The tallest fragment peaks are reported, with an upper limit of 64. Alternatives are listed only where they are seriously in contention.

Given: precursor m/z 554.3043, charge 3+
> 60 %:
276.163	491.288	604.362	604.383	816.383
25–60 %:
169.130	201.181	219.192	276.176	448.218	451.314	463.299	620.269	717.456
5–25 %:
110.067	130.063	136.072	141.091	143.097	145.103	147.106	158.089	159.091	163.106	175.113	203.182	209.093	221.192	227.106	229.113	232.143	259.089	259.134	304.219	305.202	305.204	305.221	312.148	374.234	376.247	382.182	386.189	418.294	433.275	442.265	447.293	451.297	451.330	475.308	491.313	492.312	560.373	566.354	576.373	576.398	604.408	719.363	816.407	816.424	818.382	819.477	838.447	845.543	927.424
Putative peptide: [iTRAQ8plex]-WLLQPVGDGDTR 99%
Mods: an iTRAQ 8-plex tag on the N-terminus
Chemical formula: C67[13C]7H117N20[15N]O22
Mass error: +1.4 ppm
Share of listed intensity explained: 38%
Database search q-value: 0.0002
Observed mass: 1659.891 Da
Residues the ladder does not order: P5-V6, G7-D8, G9-D10, T11-R12
What each peak is: y2 +TR (276.163) | y4 +GD (448.218) | y6 +GD (620.269) | y8 +PV (816.383) | b1 +[iTRAQ8plex]-W (491.288) | b2 +L (604.383) | b3 +L (717.456) | y9-NH3 (927.424) | a1 (463.299) | a2 (576.373) | imm W (159.091)

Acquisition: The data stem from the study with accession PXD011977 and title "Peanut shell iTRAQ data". Species: Arachis hypogaea. Sample conditions: run type: fraction series; material: shell; extract: high-pH reversed-phase peptide fraction; itraq channels: mixed treatment conditions. Enzyme used for proteolysis: trypsin. Data acquired on TripleTOF 5600.